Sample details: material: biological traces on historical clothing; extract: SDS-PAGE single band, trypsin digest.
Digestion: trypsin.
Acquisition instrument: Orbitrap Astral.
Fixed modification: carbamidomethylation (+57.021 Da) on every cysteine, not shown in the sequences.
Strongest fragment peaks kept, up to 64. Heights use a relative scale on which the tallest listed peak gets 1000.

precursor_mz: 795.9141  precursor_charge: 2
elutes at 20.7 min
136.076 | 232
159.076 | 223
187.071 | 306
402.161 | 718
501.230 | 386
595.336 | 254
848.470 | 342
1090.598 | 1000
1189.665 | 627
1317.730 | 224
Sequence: DASGAVIEEQ[Deamidated]ITTKK
How sure: fair, 80%
Neutral mass: 1589.814 Da
Peaks accounted for: y(7) at 848.470; y(9) at 1090.598; y(10) at 1189.665; y(10)²⁺ at 595.336; y(12) at 1317.730; b(2) at 187.071; b(5) at 402.161; b(6) at 501.230; a(2) at 159.076